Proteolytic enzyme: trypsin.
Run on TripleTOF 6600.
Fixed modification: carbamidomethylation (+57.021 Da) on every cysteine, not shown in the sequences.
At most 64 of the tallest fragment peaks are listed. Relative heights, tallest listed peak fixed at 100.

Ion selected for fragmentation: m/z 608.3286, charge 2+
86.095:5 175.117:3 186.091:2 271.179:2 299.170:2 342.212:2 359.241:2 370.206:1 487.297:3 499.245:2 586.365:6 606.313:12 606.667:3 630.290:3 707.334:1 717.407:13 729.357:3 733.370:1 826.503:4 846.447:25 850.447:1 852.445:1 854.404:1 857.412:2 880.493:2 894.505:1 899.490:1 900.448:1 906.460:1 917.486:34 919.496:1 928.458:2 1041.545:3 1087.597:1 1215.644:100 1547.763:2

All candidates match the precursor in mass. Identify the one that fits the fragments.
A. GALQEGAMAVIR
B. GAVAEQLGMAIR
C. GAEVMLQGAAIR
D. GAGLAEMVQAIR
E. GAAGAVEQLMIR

Which one? D, GAGLAEMVQAIR.

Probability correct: 99%
Identified fragments: 86.095 [Imm-L/I] | 175.117 [y1] | 186.091 [b3] | 271.179 [y2-NH3] | 299.170 [b4] | 342.212 [y3-NH3] | 359.241 [y3] | 370.206 [b5] | 487.297 [y4] | 499.245 [b6] | 586.365 [y5] | 630.290 [b7] | 717.407 [y6] | 729.357 [b8] | 846.447 [y7] | 857.412 [b9] | 899.490 [y8-H2O] | 900.448 [y8-NH3] | 917.486 [y8] | 928.458 [b10] | 1041.545 [b11] | 1087.597 [y10] | 1215.644 [precursor]